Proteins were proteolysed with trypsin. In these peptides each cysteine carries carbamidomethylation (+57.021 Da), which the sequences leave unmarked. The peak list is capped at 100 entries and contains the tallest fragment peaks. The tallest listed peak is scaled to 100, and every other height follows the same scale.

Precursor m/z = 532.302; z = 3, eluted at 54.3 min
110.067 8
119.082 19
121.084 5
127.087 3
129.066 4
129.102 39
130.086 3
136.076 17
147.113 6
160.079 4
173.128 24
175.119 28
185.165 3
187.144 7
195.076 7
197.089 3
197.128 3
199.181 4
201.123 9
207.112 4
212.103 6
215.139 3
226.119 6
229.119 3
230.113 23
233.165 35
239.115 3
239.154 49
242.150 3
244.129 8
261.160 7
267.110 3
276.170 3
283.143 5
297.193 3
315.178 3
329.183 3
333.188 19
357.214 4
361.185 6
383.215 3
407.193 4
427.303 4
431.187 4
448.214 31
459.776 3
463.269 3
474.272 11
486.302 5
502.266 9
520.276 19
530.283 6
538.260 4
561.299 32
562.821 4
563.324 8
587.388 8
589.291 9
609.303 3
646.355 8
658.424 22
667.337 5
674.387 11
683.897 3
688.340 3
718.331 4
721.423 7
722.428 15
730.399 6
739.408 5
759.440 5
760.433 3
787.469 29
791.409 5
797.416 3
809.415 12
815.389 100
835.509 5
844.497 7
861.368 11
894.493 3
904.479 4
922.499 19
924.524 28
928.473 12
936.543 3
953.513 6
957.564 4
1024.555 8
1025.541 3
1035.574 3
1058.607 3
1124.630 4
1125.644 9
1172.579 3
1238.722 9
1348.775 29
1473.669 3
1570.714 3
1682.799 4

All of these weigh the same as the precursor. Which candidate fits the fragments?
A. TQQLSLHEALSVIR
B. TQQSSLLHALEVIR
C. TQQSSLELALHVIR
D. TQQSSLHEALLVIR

A, peptide TQQLSLHEALSVIR.

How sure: 0.99
Fragment annotation: 561.299 is b10^2, 787.469 is y7, 175.119 is y1, 924.524 is y8, 230.113 is b2, 658.424 is y6, 674.387 is y12-H2O^2, 587.388 is y5, 212.103 is b2-H2O, 791.409 is b7-NH3, 1124.630 is y10, 562.821 is y10^2, 329.183 is internal QLS
Probable second peptide in the scan: LFYDKLPEDIADR (3+, m/z 532.27): 261.160 is b2, 361.185 is y3, 589.291 is y5, 815.389 is y7, 928.473 is y8